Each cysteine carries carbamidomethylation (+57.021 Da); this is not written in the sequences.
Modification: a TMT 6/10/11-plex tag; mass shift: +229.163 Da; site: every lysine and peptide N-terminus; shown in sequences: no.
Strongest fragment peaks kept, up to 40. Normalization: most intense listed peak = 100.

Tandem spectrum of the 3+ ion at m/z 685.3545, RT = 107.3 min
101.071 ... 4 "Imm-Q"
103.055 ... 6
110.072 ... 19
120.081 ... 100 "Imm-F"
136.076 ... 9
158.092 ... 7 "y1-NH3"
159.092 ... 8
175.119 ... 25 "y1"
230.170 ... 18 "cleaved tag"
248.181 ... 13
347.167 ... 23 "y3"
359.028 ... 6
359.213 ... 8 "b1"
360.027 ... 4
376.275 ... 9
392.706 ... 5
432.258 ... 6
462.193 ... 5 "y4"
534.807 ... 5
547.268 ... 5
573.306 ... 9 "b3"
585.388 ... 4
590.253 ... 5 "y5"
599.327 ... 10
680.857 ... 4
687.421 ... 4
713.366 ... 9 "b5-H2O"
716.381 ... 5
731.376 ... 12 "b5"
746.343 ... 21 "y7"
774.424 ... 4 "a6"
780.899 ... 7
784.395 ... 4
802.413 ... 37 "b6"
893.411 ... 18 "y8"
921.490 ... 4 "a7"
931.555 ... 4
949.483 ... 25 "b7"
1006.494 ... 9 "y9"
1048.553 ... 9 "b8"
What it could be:
1. EVDGTAFVIFGVQDGDR [99%]
Formula: C88[13C]4H141N22[15N]O30
Calculated monoisotopic mass: 2053.0319 Da
Error: +4.7 ppm
Explained intensity: 72%
Bonds covered: 12 of 16
Neutral mass: 2053.042 Da
Residues whose order the peaks leave open: V2-D3, G4-T5, G11-V12, G15-D16

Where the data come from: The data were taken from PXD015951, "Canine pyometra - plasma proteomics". The biological source of the sample is Canis lupus familiaris. Proteins were subjected to digestion with trypsin. The experiment used Q Exactive Plus as its mass spectrometer.